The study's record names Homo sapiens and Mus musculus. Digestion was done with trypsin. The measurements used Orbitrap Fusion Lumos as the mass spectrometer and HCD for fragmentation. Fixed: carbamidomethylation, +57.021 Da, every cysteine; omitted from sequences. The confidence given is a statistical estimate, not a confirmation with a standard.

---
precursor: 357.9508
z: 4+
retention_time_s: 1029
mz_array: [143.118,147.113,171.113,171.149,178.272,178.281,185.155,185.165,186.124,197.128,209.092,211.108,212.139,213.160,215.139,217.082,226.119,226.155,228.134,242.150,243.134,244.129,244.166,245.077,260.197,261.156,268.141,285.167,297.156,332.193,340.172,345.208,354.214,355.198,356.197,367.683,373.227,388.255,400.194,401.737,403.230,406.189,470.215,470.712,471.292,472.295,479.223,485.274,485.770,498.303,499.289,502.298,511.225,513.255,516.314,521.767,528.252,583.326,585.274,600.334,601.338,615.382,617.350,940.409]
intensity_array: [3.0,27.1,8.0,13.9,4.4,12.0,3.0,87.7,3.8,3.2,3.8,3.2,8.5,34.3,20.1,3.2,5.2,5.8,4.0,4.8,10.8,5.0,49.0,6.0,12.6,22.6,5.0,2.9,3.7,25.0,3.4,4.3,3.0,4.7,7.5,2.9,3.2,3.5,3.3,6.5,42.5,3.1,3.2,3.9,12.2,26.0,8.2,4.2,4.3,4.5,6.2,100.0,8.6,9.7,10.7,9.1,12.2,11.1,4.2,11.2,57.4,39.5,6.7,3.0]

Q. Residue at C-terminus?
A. K (lysine).

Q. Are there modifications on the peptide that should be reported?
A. The answer is no.

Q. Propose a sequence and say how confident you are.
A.
1) VQRQDGKDEIIK	high

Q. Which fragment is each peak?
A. {"y1": 147.113, "y2": 260.197, "y5": 617.350, "y6++": 373.227, "y7++": 401.737, "b2": 228.134, "b2-NH3": 211.108}

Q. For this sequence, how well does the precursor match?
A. Calculated m/z 357.9506 implies an error of +0.6 ppm.

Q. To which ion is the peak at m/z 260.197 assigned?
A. Ion y2 is the peak at m/z 260.197: the last 2 residues (IK), charge 1+.